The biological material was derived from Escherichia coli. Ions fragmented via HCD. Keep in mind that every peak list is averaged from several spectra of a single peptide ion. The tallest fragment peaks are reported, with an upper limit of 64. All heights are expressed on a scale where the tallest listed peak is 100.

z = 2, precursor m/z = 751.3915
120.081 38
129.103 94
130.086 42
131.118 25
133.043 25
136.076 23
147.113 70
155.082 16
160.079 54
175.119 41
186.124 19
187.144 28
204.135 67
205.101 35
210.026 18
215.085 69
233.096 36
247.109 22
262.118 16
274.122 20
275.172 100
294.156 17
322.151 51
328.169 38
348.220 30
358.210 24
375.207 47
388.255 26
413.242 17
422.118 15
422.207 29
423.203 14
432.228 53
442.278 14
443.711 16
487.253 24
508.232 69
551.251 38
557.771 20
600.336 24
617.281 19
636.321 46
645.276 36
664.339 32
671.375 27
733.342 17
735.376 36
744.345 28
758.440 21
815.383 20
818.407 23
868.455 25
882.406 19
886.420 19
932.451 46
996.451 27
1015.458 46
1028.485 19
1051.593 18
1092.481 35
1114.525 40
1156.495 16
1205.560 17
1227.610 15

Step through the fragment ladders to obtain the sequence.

With m/z 751.3915 and charge 2+, the precursor has a neutral mass of 1500.768 Da.

For the y series, read from the C-terminus and start from water plus a proton (19.018):
y1 147.113: +128.095 = K
y2 204.135: +57.022 = G
y3 275.172: +71.037 = A
y4 388.255: +113.083 = L/I
y(n) 758.440: +370.185 = an unassigned stretch
y(n) 1051.593: +293.153 = a gap that could be H + R
Last y -> MH+ (whole peptide): 450.18 = an unassigned stretch

The b series is read from the N-terminus and starts from a proton (1.007):
b(n) 322.151: +321.144 = an unassigned stretch
b(n) 645.276: +323.125 = a gap that could be H + W
b(n) 744.345: +99.069 = V
b(n) 815.383: +71.038 = A
b(n) 886.420: +71.037 = A
b(n) 1015.458: +129.038 = E
b(n) 1114.525: +99.067 = V
b(n) 1227.610: +113.085 = L/I
Whole peptide (MH+, less water) minus the last b ion: 256.16 = a gap that could be K + Q

Across the two ladders, b 322.151 to the complement of y 1051.593: 129.04 = E
Across the two ladders, b 645.276 to the complement of y 1051.593: 194.09 = a gap that could be G + H, or P + P

Reading, N- to C-terminus: [gap 321.144]E[gap 194.09]VAAEVLAGK (unresolved stretches are given as masses). Leu and Ile weigh the same, so both are written L.

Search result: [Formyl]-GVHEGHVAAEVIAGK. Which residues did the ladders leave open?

321.144: [Formyl]-GVH, 321.144 by calculation
194.09: GH, 194.080 by calculation
Calculated mass 1500.768 Da; observed 1500.768 Da.

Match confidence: very strong, 99%
Marked peaks:
- y1-H2O, 129.10
- y1-NH3, 130.09
- y1, 147.11
- y2-H2O, 186.12
- y2, 204.14
- y3, 275.17
- a3, 294.16
- b3, 322.15
- y4, 388.26
- internal AEVI, 413.24
- internal VHEG, 423.20
- b9++, 443.71
- b11++, 557.77
- a6, 617.28
- b6, 645.28
- b7, 744.35
- y8, 758.44
- b8, 815.38
- b9, 886.42
- b10, 1015.46
- y11, 1051.59
- b11, 1114.53
- b12, 1227.61